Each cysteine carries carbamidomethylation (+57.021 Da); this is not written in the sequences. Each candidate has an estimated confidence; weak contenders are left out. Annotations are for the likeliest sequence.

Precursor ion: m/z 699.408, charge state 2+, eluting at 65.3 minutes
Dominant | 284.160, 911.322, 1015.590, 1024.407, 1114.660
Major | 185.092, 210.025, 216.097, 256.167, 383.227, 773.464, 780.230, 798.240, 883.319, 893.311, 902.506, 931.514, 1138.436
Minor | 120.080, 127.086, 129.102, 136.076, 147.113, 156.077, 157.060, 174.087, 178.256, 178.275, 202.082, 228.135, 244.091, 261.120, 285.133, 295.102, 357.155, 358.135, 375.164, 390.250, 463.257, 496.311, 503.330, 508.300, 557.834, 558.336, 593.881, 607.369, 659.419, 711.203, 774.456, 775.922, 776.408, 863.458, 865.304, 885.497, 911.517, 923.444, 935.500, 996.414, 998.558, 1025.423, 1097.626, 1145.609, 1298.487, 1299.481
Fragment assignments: 147.11 = y1 +K, 390.25 = y3 +SR, 503.33 = y4 +L, 659.42 = y6 +GV, 773.46 = y7 +N, 902.51 = y8 +E, 1015.59 = y9 +L, 508.30 = y9++, 1114.66 = y10 +V, 557.83 = y10++, 607.37 = y11++ +V, 185.09 = b2 +(ac)-AA, 284.16 = b3 +V, 383.23 = b4 +V, 496.31 = b5 +L, 129.10 = y1-H2O, 998.56 = y9-NH3, 1097.63 = y10-NH3, 256.17 = a3, 216.10 = internal-EN-CO, 244.09 = internal-EN, 558.34 = y10++ iso1
Interpretation: (ac)-AAVVLENGVLSRK, 99%
Mods: acetylation on the N-terminus
Formula: C61H108N18O19
Intensity explained: 48%
Bonds covered: 9 of 12
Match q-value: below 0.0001
Source protein: Phenylalanine-4-hydroxylase (Pah, P16331)
Protein positions: 2-14
Protein's organism: Mus musculus
Neutral mass: 1396.801 Da
Residues whose order the peaks leave open: A1-A2, G8-V9, S11-R12

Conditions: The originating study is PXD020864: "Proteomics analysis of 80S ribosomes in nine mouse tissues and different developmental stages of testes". Biological source: Mus musculus. Sample conditions: material: liver; time: adult; extract: 80S ribosome (monosome) proteins. Digestion was done with trypsin. Mass spectrometer Orbitrap Fusion Lumos, fragmentation HCD.